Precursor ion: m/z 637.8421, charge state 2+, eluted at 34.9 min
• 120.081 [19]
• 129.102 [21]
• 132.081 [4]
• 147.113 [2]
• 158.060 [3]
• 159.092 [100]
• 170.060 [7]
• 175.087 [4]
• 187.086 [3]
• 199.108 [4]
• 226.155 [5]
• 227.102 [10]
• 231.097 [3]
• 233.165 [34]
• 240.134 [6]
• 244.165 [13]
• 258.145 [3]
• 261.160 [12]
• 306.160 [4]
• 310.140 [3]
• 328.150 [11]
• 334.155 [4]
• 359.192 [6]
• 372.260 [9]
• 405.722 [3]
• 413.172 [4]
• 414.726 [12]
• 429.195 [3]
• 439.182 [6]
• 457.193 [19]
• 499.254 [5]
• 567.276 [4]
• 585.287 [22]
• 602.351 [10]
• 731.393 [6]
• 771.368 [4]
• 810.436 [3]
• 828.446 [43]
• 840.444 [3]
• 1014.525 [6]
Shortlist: {"LFWPETEKPK": "near certain, 99%"}
Modified residues: none; Mass error: -0.8 ppm; Bonds covered: 7 of 9; Neutral mass: 1273.670 Da; Order not fixed by the main ion series: L1-F2, T6-E7
Peak labels:
m/z 147.113: y1+
m/z 244.165: y2+
m/z 372.260: y3+
m/z 602.351: y5+
m/z 731.393: y6+
m/z 828.446: y7+
m/z 414.726: y7++
m/z 1014.525: y8+
m/z 261.160: b2+
m/z 129.102: y1-H2O+
m/z 226.155: y2-H2O+
m/z 810.436: y7-H2O+
m/z 405.722: y7-H2O++
m/z 499.254: y8-NH3++
m/z 233.165: a2+
m/z 199.108: int. PE-CO
m/z 227.102: int. PE
m/z 231.097: int. ET
m/z 240.134: int. EK-H2O
m/z 258.145: int. EK
m/z 306.160: int. FW-CO
m/z 310.140: int. PET-H2O
m/z 328.150: int. PET
m/z 334.155: int. FW
m/z 359.192: int. TEK
m/z 457.193: int. PETE
m/z 585.287: int. PETEK
m/z 120.081: immonium F
m/z 159.092: immonium W

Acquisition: Sample conditions: run type: standard. Peptide fragmentation: HCD. Material: synthetic peptides.